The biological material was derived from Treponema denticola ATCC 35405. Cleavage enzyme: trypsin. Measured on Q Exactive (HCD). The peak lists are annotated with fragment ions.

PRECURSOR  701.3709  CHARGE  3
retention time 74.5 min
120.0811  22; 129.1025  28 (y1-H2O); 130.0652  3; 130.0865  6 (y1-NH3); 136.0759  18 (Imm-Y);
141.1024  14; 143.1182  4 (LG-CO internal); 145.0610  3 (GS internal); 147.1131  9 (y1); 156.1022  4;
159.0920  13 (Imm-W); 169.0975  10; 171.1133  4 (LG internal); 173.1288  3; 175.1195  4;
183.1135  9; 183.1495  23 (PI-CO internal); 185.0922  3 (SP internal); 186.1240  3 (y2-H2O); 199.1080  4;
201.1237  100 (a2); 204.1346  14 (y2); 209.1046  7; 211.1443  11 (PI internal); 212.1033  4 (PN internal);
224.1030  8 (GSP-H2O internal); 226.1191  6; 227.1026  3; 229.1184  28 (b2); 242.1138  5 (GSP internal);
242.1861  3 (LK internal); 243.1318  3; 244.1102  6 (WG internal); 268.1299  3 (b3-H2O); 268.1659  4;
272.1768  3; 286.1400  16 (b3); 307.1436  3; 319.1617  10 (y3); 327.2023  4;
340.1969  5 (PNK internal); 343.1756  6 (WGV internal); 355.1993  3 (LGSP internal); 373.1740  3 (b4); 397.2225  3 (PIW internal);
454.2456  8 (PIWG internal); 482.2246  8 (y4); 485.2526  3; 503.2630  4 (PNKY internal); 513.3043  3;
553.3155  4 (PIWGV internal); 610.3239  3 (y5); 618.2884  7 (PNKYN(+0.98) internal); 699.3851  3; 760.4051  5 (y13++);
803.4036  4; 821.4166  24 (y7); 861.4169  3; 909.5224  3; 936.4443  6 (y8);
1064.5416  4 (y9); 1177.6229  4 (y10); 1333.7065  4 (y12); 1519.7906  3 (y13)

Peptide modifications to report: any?
Yes, namely deamidation on N17.

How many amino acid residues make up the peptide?
19 amino acid residues.

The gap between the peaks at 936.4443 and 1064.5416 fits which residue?
Taking the difference yields 128.0973, in agreement with lysine (K), residue mass 128.0950.

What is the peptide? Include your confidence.
DLGSPIWGVLKDPNKYN(+0.98)GK - confident, 99%

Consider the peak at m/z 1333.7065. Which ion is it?
mz=1333.7065; ion=y12; description=the last 12 residues (GVLKDPNKYNGK), charge 1+

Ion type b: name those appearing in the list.
b2, b3 and b4.

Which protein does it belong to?
Uncharacterized protein (TDE_1480, Q73MM8), residues 110 to 128.

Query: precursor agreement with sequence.
+3.1 ppm, based on a calculated m/z of 701.3687.